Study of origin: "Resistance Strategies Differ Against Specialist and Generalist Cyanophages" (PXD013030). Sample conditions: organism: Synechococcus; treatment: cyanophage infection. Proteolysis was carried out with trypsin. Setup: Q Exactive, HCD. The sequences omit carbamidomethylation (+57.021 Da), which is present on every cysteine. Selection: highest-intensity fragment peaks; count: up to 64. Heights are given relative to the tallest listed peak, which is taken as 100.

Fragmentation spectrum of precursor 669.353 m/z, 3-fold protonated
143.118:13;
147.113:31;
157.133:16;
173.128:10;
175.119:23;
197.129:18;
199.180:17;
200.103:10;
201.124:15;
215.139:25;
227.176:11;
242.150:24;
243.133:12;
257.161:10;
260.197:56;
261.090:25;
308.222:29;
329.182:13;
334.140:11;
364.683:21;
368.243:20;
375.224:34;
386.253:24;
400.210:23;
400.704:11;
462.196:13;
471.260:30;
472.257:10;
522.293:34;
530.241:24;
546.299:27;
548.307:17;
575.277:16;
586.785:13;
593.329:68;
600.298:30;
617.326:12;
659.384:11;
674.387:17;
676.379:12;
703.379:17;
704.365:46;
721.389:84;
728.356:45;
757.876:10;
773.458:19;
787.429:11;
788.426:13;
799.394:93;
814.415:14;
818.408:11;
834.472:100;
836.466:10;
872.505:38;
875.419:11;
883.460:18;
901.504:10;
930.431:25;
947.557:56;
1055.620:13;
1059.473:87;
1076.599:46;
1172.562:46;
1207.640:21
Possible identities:
  KEAAAEQAMELLQAFDIK: 0.90
Formula: C88H144N22O29S; Calculated monoisotopic mass: 2005.0190 Da; Bond coverage: 14 of 17
Fragment matches:
ion	m/z
y1	147.113
y2	260.197
y3	375.224
y4	522.293
y5	593.329
y6	721.389
y7	834.472
y8	947.557
y9	1076.599
y10	1207.640
b3	329.182
b5	471.260
b6	600.298
b7	728.356
b7 2+	364.683
b8	799.394
b9	930.431
b10	1059.473
b10 2+	530.241
b11	1172.562
b11 2+	586.785
y6-H2O	703.379
y6-NH3	704.365
internal LL-CO	199.180
internal QA	200.103
internal EL-CO	215.139
internal LL	227.176
internal LQ	242.150
internal EL	243.133
internal ME	261.090
internal AFD	334.140
internal QAFD	462.196